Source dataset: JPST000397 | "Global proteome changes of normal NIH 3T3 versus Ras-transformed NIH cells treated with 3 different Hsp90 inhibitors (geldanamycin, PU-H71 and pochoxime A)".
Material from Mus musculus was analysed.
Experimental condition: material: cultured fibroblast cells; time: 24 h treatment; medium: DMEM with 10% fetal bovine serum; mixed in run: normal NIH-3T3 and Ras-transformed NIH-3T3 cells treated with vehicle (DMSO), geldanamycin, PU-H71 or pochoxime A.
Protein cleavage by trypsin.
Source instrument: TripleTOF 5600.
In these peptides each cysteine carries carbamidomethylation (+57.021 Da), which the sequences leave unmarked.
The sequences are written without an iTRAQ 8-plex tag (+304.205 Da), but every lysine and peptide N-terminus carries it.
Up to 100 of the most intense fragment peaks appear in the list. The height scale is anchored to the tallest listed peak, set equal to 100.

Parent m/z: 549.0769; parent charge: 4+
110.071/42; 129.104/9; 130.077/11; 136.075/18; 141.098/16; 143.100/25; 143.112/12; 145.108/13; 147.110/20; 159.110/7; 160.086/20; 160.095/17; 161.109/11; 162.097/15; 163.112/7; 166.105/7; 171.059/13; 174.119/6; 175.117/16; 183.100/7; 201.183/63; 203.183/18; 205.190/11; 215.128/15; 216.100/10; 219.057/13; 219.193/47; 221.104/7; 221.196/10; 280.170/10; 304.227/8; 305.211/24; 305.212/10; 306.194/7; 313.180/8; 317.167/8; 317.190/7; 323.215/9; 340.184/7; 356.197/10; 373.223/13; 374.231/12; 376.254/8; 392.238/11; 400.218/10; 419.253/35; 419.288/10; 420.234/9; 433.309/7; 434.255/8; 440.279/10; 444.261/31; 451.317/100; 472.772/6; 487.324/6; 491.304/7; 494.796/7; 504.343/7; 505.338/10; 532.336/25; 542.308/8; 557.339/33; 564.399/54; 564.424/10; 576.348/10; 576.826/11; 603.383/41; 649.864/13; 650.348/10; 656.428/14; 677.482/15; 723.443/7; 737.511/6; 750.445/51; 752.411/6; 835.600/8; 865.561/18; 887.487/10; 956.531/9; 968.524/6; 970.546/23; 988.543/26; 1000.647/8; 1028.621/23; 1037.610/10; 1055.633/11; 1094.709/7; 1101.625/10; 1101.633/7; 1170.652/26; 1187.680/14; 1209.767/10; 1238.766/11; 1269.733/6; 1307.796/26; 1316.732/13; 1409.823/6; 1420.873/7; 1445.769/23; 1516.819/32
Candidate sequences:
- NLAFHTLSQEALLK 99%
PTMs: only the fixed ones
Molecular formula: C86[13C]14H165N25[15N]2O27
Cleavages seen: 12 of 13
Protein: Armadillo-like helical domain-containing protein 3 (Armh3, Q6PD19)
Residues: 670-683
Organism: Mus musculus
Order taken from the database: S8-Q9
Explained peaks: [(110.071, "H immonium"), (305.211, "whole tag"), (419.253, "b1"), (433.309, "y1-H2O"), (444.261, "b5++"), (451.317, "y1"), (494.796, "y6-NH3++"), (504.343, "a2"), (532.336, "b2"), (542.308, "b7-H2O++"), (564.399, "y2"), (603.383, "b3"), (649.864, "b9-H2O++"), (650.348, "b9-NH3++"), (677.482, "y3"), (750.445, "b4"), (887.487, "b5"), (970.546, "b6-H2O"), (988.543, "b6"), (1101.633, "b7"), (1170.652, "b8-H2O"), (1316.732, "b9"), (1445.769, "b10"), (1516.819, "b11")]